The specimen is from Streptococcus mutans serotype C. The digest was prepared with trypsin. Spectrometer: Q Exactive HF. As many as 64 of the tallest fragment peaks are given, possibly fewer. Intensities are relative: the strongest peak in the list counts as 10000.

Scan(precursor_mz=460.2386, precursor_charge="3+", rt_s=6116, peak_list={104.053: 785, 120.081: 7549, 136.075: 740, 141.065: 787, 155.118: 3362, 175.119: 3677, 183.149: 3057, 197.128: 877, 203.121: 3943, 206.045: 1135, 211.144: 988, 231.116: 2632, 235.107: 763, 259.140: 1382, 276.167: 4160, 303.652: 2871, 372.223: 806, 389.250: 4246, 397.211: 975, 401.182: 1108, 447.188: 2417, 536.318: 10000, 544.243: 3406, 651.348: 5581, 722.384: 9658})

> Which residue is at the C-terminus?
Arginine, written R.

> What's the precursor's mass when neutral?
1377.694 Da [(m/z − 1.00728) × 3].

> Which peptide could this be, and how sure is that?
VMTDPIADFLTR (prob. 0.99)

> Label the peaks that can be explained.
{"104.05": "Imm-M", "120.08": "Imm-F", "175.12": "y1", "183.15": "int PI-CO", "203.12": "a2", "211.14": "int PI", "231.12": "b2", "259.14": "y2-NH3", "276.17": "y2", "372.22": "y3-NH3", "389.25": "y3", "397.21": "int DPIA", "447.19": "b4", "536.32": "y4", "544.24": "b5", "651.35": "y5", "722.38": "y6"}

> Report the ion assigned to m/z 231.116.
m/z 231.116 is due to b2, that is, the first 2 residues (VM), charge 1+.